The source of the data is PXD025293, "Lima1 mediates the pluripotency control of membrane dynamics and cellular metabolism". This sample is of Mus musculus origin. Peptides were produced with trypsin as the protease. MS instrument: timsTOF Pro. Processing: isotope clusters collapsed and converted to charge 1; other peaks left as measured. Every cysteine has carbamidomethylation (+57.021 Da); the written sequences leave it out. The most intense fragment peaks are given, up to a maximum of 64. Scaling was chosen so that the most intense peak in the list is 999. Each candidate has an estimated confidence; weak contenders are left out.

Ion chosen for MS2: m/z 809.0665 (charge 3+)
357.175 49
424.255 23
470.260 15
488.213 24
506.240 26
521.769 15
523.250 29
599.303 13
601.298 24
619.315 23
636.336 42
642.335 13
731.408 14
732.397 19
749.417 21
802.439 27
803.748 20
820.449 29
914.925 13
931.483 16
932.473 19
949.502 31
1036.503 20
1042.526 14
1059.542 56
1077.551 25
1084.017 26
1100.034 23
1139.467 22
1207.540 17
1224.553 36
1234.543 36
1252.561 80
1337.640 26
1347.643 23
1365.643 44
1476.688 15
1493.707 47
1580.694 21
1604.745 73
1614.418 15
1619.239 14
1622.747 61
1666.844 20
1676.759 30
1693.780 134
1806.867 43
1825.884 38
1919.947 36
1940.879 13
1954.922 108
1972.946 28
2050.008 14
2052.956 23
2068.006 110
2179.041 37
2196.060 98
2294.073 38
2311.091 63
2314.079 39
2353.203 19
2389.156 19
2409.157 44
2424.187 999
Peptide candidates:
#1 IDQLECDHQLIQ[Ammonia-loss]EALIFDNK [0.40]
#2 anything else [0.60]
Measured neutral mass: 2424.178 Da
Peak assignments: 1252.56 is b10, 357.18 is b3, 1365.64 is b11, 636.34 is y5, 2294.07 is y19-H2O, 2179.04 is y18-H2O, 1234.54 is b10-H2O, 949.50 is y8, 1676.76 is b14, 523.25 is y4, 820.45 is y7, 802.44 is y7-H2O, 1347.64 is b11-H2O, 619.32 is y5-NH3, 1139.47 is b9, 749.42 is y6, 1666.84 is y14, 732.40 is y6-NH3, 932.47 is y8-NH3, 931.48 is y8-H2O, 521.77 is y9-H2O²⁺, 1476.69 is b12, 470.26 is b4, 731.41 is y6-H2O, 1042.53 is y9-H2O, 2050.01 is b17, 599.30 is b5